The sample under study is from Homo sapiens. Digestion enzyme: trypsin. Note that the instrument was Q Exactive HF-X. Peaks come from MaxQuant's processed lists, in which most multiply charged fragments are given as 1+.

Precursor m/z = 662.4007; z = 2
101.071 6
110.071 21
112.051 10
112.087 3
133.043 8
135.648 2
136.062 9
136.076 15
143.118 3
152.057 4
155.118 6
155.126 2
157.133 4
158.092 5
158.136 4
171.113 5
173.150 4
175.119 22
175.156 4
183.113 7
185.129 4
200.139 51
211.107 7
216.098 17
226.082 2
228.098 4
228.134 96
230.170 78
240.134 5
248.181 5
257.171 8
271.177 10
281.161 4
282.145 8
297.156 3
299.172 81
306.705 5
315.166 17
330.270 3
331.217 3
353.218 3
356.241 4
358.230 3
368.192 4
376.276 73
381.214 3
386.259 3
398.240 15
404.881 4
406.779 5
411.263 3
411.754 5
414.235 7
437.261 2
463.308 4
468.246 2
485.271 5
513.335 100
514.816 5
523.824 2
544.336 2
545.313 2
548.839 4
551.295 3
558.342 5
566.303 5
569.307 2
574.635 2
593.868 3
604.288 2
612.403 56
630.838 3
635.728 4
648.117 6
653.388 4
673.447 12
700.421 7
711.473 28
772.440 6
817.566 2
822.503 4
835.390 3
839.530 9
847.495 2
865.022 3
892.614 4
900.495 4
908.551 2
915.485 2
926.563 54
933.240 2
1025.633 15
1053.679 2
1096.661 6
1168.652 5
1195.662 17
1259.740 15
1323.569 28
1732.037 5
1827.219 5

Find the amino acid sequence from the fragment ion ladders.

Since the precursor at m/z 662.4007 has charge 2+, its neutral mass is 1322.787 Da.

y series, read from the C-terminus, starting from water plus a proton (19.018):
y1 376.276: +357.258 = K(+229.16)
y2 513.335: +137.059 = H
y3 612.403: +99.068 = V
y4 711.473: +99.070 = V
y5 839.530: +128.057 = Q
y6 926.563: +87.033 = S
y7 1025.633: +99.070 = V
y8 1096.661: +71.028 = A
Subtract the last y ion from the whole peptide (MH+): 227.13 = a mass that would fit A + R, or L/I + N, or Q + V

Reading from the N-terminal end, the b series starts at a proton (1.007):
b2 228.134: +227.127 = a mass that would fit A + R, or L/I + N, or Q + V
b3 299.172: +71.038 = A
b4 398.240: +99.068 = V
b5 485.271: +87.031 = S

Reading, N- to C-terminus: [227.127]AVSQVVHK[TMT6plex] (unresolved stretches are given as masses).

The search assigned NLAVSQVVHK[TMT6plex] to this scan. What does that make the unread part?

NL accounts for the 227.127 gap (calc. 227.127).
Total: 1322.787 Da calculated, 1322.787 Da from the precursor.

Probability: 99%
Annotated peaks: 101.071 = immonium Q | 110.071 = immonium H | 143.118 = internal-AV-CO | 157.133 = internal-LA-CO | 171.113 = internal-AV | 185.129 = internal-LA | 200.139 = a_2 | 211.107 = b_2-NH3 | 216.098 = internal-SQ | 228.134 = b_2 | 230.170 = tag ion | 271.177 = a_3 | 281.161 = b_3-H2O | 282.145 = b_3-NH3 | 297.156 = internal-VSQ-H2O | 299.172 = b_3 | 315.166 = internal-VSQ | 376.276 = y_1 | 381.214 = b_4-NH3 | 398.240 = b_4 | 411.754 = y_5-NH3^2 | 414.235 = internal-VSQV | 468.246 = b_5-NH3 | 485.271 = b_5 | 513.335 = y_2 | 548.839 = y_8^2 | 612.403 = y_3 | 711.473 = y_4 | 822.503 = y_5-NH3 | 839.530 = y_5 | 908.551 = y_6-H2O | 926.563 = y_6 | 1025.633 = y_7 | 1096.661 = y_8